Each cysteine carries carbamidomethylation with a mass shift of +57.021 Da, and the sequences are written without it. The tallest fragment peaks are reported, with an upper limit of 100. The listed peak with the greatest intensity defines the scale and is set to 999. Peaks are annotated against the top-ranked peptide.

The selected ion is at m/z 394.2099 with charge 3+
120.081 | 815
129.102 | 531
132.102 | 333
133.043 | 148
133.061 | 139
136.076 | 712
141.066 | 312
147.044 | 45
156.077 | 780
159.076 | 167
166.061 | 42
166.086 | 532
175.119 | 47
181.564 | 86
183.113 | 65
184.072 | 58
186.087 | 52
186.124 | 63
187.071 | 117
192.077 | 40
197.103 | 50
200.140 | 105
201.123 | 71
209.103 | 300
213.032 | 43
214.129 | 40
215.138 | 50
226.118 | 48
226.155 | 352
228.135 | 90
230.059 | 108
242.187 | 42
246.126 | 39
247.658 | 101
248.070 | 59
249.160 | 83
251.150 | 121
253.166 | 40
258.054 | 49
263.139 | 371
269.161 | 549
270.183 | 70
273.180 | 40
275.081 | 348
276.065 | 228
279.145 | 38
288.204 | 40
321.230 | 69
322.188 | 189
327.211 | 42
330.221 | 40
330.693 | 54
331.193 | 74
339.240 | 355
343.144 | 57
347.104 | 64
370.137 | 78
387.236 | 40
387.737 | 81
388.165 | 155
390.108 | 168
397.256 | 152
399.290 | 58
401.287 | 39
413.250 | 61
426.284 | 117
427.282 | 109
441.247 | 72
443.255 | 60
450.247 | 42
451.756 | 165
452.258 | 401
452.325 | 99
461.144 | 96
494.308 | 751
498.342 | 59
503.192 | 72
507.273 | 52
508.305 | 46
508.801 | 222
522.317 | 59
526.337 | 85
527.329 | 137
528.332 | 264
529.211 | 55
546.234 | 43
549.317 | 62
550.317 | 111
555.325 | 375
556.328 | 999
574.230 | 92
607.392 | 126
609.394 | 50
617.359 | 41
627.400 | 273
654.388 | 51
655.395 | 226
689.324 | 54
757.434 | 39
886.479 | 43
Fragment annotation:
156.08 y1
269.16 y2
397.26 y3
494.31 y4
247.66 y4++
607.39 y5
187.07 b2
347.10 b3
461.14 b4
574.23 b5
251.15 y2-H2O
159.08 a2
546.23 a5
133.04 imm(C(cam))
Peptide call: ADCNLLPKLH
Match probability: 99%
Mods: only the fixed ones; Matched intensity: 21%; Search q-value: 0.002; Precursor neutral mass: 1179.608 Da; Peptide ends: one end was not made by the enzyme; Stretches of unproven order: A1-D2

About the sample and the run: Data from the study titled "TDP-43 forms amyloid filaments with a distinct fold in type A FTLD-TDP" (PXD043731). The sample was sourced from Homo sapiens. The proteins underwent chymotrypsin digestion. Setup: Orbitrap Eclipse, HCD.